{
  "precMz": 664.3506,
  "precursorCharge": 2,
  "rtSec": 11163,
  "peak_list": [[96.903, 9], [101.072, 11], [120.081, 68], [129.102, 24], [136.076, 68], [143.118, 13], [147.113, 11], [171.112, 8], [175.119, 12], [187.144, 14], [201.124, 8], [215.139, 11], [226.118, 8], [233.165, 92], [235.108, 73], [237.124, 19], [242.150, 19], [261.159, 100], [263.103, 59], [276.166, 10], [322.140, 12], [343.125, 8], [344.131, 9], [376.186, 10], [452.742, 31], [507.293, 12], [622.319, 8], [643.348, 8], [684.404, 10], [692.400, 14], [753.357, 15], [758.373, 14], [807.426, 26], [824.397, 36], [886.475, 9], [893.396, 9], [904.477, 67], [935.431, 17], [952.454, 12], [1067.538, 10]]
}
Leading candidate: LFYPN[Deamidated]GFLLDK
Confidence: 99%
Formula: C66H94N12O17 | Calculated mass: 1326.6860 Da | Intensity explained: 54% | Bond coverage: 5 of 10 | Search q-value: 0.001
Peak identities: 120.081 [imm. F], 129.102 [y1-H2O], 136.076 [imm. Y], 147.113 [y1], 233.165 [a2], 261.159 [b2], 452.742 [y8 2+], 643.348 [internal PN[Deamidated]GFLL], 692.400 [y6], 807.426 [y7], 886.475 [y8-H2O], 904.477 [y8], 1067.538 [y9]

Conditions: The sample under study is from Phormidium sp. OSCR. Sample conditions: material: cell pellet; treatment: 13C-bicarbonate (2% 13C); setting: stirred photobioreactor, 16:8 h light:dark. The digesting enzyme was trypsin. Instrument: Q Exactive; fragmentation: HCD.